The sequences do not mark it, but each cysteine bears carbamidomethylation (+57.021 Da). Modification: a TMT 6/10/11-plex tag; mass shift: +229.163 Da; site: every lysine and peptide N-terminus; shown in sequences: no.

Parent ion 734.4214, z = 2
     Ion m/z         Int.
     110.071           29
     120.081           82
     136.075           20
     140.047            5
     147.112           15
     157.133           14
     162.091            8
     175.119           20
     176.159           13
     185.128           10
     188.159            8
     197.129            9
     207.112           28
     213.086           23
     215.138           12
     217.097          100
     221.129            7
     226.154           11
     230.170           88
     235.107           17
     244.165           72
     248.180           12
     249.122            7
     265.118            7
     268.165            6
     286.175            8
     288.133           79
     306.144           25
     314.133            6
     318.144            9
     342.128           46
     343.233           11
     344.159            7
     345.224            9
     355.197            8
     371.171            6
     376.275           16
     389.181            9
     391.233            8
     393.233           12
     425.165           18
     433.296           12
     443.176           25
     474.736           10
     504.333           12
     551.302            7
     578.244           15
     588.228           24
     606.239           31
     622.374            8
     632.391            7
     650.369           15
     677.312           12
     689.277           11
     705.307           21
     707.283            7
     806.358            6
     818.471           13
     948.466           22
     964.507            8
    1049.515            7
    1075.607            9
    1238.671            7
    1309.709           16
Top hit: YTGVWQAGK, 90%
Elemental formula: C63[13C]8H108N14[15N]2O17; Precursor mass error: -0.3 ppm; Explained intensity: 19%; Protein match: Mitochondrial thiamine pyrophosphate carrier (NEMVEDRAFT_v1g195684, A7T3S4); Precursor neutral mass: 1466.828 Da; Order taken from the database: T2-G3
Marked peaks:
230.170 → tag ion
136.075 → imm. Y
376.275 → y1
650.369 → b4
818.471 → y5
504.333 → y3
433.296 → y2
393.233 → b1
1075.607 → y8
622.374 → a4
964.507 → b6
632.391 → y4
551.302 → b3

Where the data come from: Sample source (organism): Nematostella vectensis. Experimental condition: material: decellularized mesoglea (extracellular matrix). The peptides result from digestion with trypsin. Data acquired on Q Exactive.